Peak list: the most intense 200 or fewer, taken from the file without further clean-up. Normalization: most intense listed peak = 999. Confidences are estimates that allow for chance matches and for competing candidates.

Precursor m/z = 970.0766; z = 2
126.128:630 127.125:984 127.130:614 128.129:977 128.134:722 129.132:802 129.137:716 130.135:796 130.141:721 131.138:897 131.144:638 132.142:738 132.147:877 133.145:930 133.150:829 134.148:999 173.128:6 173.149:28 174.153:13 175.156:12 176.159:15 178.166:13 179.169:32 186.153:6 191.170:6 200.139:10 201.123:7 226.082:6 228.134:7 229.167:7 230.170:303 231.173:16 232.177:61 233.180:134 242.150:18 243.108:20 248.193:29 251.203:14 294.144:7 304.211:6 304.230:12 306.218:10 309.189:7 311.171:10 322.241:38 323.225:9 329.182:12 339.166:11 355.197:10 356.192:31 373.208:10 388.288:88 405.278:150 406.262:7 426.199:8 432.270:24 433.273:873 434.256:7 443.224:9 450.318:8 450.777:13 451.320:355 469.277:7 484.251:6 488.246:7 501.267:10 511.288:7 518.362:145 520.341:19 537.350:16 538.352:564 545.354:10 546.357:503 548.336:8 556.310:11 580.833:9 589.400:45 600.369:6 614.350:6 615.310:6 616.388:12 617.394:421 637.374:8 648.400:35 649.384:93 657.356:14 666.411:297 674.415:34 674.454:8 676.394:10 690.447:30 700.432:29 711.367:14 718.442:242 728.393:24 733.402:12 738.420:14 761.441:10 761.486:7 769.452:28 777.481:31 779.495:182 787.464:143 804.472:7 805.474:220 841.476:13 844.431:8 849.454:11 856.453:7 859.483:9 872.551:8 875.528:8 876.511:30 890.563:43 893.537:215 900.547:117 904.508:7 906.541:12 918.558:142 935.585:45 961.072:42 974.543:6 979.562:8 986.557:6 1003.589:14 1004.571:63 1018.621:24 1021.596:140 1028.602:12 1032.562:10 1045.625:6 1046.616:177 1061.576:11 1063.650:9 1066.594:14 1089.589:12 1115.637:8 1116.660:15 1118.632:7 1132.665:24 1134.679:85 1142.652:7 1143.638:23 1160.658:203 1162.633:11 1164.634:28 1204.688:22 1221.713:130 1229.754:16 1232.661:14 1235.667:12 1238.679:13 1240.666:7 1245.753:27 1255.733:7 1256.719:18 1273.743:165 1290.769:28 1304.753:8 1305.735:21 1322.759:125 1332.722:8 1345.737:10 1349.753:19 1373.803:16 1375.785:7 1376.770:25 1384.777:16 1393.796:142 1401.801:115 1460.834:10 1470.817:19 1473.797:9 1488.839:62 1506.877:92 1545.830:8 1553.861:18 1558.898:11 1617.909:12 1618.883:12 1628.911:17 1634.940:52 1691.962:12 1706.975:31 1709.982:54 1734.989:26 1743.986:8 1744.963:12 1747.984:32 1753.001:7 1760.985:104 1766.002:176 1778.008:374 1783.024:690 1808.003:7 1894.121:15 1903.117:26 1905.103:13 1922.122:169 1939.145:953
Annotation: 451.32 = y1+ +K[+304.2071], 538.35 = y2+ +S, 666.41 = y3+ +Q, 779.50 = y4+ +L, 893.54 = y5+ +N, 1021.60 = y6+ +Q, 1134.68 = y7+ +L, 1221.71 = y8+ +S, 1322.76 = y9+ +T, 1393.80 = y10+ +A, 1506.88 = y11+ +I, 433.27 = b1+ +[+304.2071]-Q, 546.36 = b2+ +I, 617.39 = b3+ +A, 718.44 = b4+ +T, 805.47 = b5+ +S, 918.56 = b6+ +L, 1046.62 = b7+ +Q, 1160.66 = b8+ +N, 1273.74 = b9+ +L, 1401.80 = b10+ +Q, 1488.84 = b11+ +S, 520.34 = y2-H2O+, 648.40 = y3-H2O+, 649.38 = y3-NH3+, 761.49 = y4-H2O+, 875.53 = y5-H2O+, 876.51 = y5-NH3+, 1003.59 = y6-H2O+, 1004.57 = y6-NH3+, 1116.66 = y7-H2O+, 1204.69 = y8-NH3+, 1304.75 = y9-H2O+, 1305.74 = y9-NH3+, 1375.79 = y10-H2O+, 1376.77 = y10-NH3+, 600.37 = b3-NH3+, 700.43 = b4-H2O+, 787.46 = b5-H2O+, 900.55 = b6-H2O+, 1028.60 = b7-H2O+, 1142.65 = b8-H2O+, 1143.64 = b8-NH3+, 1255.73 = b9-H2O+, 1256.72 = b9-NH3+, 1384.78 = b10-NH3+, 1470.82 = b11-H2O+, 405.28 = a1+, 518.36 = a2+, 589.40 = a3+, 690.45 = a4+, 777.48 = a5+, 890.56 = a6+, 1018.62 = a7+, 1132.67 = a8+, 1245.75 = a9+, 1373.80 = a10+, 1460.83 = a11+, 961.07 = precursor-H2O++, 1939.15 = precursor+, 173.13 = SL-CO internal, 200.14 = NL-CO internal, 201.12 = SL internal, 228.13 = NL internal, 242.15 = LQ internal, 243.11 = QN internal, 311.17 = SLQ-H2O internal, 329.18 = SLQ internal, 356.19 = LQN internal, 373.21 = IATS internal, 443.22 = SLQN internal, 469.28 = LQNL internal, 484.25 = QNLQ internal, 126.13 = reporter, 127.13 = reporter, 127.13 = reporter, 128.13 = reporter, 128.13 = reporter, 129.13 = reporter, 129.14 = reporter, 130.14 = reporter, 130.14 = reporter, 131.14 = reporter, 131.14 = reporter, 132.14 = reporter, 132.15 = reporter, 133.15 = reporter, 133.15 = reporter, 134.15 = reporter
Ranking: {"[+304.2071]-QIATSLQNLQSK[+304.2071]": "almost certain, 99%"}
Chemical formula: C72[13C]14H149N19[15N]4O26
Error: -0.5 ppm
Intensity explained: 86%
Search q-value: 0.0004
Protein: Vinculin (VCL, A0A9F2N7E9)
Location: 465-476

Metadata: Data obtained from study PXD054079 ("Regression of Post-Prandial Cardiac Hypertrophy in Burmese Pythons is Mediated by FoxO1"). Biological source: Python bivittatus. Experimental condition: material: heart ventricle tissue; mixed: pooled feeding timepoints (TMT multiplex). The protein sample was treated with trypsin for digestion. Instrument = Q Exactive HF-X. Multiply charged fragments may be listed at their singly charged m/z, since the data were charge-deconvoluted.